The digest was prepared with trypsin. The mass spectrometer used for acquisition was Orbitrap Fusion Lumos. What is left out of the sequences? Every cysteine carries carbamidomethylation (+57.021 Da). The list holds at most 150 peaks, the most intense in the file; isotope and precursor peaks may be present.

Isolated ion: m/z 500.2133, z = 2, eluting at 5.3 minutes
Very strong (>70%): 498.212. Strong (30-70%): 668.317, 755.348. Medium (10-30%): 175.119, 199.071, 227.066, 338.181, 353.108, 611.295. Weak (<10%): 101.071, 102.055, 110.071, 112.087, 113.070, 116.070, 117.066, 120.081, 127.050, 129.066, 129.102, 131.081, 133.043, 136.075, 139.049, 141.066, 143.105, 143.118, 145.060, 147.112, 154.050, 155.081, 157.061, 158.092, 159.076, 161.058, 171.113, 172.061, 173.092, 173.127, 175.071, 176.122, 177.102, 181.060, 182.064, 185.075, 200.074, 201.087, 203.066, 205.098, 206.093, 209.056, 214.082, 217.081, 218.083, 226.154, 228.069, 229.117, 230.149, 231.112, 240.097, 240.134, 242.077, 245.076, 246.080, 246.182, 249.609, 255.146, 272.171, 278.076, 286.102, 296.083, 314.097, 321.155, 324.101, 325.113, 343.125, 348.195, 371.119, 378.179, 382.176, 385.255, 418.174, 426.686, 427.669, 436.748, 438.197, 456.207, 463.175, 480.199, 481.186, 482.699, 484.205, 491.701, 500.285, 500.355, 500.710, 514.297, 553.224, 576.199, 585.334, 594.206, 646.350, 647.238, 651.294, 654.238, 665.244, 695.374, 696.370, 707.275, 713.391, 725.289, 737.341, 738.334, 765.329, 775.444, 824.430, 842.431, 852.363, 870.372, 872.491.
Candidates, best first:
1) EDSGICYR (near certain)
Molecular formula: C40H62N12O16S
Monoisotopic mass: 998.4127 Da
Share of listed intensity explained: 67%
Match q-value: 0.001
Residues the ladder does not order: none
Peak identities:
a1 102.055
imm(R-NH3) 112.087
internal-SG-CO 117.066
internal-SG-H2O 127.050
imm(C(cam)) 133.043
imm(Y) 136.075
internal-GI-CO 143.118
internal-SG 145.060
y1-NH3 158.092
internal-GI 171.113
internal-DS-CO 175.071
y1 175.119
y1 isotope 176.122
internal-DS 203.066
a2 217.081
a2 isotope 218.083
b2-H2O 227.066
b2-H2O isotope 228.069
b2 245.076
b2 isotope 246.080
b3-H2O 314.097
y2-NH3 321.155
internal-CY 324.101
y2 338.181
b4-H2O 371.119
y6(2+) 378.179
internal-SGIC 418.174
y7-H2O(2+) 426.686
y3-H2O 480.199
y3-NH3 481.186
b5-H2O 484.205
p-NH3(2+) 491.701
y3 498.212
y4 611.295
y5-NH3 651.294
y5 668.317
y6-H2O 737.341
y6 755.348
y7-H2O 852.363
y7 870.372